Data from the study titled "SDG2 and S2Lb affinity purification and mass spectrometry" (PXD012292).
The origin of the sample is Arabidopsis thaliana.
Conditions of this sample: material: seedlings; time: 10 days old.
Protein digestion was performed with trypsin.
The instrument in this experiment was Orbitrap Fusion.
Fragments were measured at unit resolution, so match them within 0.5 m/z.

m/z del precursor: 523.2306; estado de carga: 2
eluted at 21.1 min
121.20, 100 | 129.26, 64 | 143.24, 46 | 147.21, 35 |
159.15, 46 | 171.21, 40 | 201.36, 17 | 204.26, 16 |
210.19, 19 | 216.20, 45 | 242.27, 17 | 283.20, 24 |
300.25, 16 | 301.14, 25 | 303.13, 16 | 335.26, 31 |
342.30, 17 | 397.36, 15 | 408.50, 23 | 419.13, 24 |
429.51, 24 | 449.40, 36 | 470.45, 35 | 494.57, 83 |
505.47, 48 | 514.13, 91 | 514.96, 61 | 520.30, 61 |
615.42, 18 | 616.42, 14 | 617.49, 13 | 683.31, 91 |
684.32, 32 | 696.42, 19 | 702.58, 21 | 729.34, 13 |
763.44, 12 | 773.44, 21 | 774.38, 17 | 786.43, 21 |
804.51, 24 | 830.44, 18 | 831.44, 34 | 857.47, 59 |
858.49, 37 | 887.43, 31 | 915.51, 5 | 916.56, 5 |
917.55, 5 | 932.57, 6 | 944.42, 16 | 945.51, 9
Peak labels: {"449.40": "y3", "520.30": "y4", "683.31": "y5", "342.30": "y5^2", "830.44": "y6", "887.43": "y7", "944.42": "y8", "159.15": "b2", "216.20": "b3", "729.34": "a7", "514.13": "prec-H2O^2", "684.32": "y5 iso1", "945.51": "y8 iso1"}
Top hit: TGGFYAC(cam)NR, probability 99%
Modified residues: carbamidomethylation on C7
Formula: C44H64N14O14S
Monoisotopic mass: 1044.4447 Da
Precursor mass error: +1.8 ppm
Share of listed intensity explained: 31%
Order taken from the database: C7-R9